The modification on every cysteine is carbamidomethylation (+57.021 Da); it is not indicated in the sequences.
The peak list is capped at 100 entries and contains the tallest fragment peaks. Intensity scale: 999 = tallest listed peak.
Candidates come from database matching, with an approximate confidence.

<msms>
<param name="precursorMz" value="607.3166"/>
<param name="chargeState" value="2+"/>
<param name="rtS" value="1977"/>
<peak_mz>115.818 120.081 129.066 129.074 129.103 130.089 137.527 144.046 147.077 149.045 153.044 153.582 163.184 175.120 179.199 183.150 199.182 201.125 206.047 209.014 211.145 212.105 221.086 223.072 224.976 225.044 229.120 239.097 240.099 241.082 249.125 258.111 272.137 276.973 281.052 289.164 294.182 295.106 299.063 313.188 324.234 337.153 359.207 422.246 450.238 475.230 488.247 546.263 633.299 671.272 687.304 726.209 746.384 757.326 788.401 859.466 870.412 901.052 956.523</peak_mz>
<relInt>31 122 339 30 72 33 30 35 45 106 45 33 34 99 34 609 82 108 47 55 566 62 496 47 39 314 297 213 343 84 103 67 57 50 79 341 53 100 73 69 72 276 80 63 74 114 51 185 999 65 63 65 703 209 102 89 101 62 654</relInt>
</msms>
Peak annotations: 129.066 internal-AG | 175.120 y1 | 183.150 internal-PL-CO | 201.125 internal-IS | 211.145 internal-PL | 240.099 b2-H2O | 241.082 b2-NH3 | 258.111 b2 | 272.137 y2-NH3 | 289.164 y2 | 337.153 b3-H2O | 450.238 b4-H2O | 475.230 y4 | 546.263 y5 | 633.299 y6 | 746.384 y7 | 859.466 y8 | 956.523 y9
Possible sequences: {"EQPLISAGENR": "99%"}
Chemical formula: C50H84N16O19
Intensity explained: 60%
Bond coverage: 8 of 10
Protein match: Grainyhead-like protein 1 homolog (GRHL1, Q9NZI5)
Protein's organism: Homo sapiens

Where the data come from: The biological material was derived from Homo sapiens. Peptide fragmentation: HCD.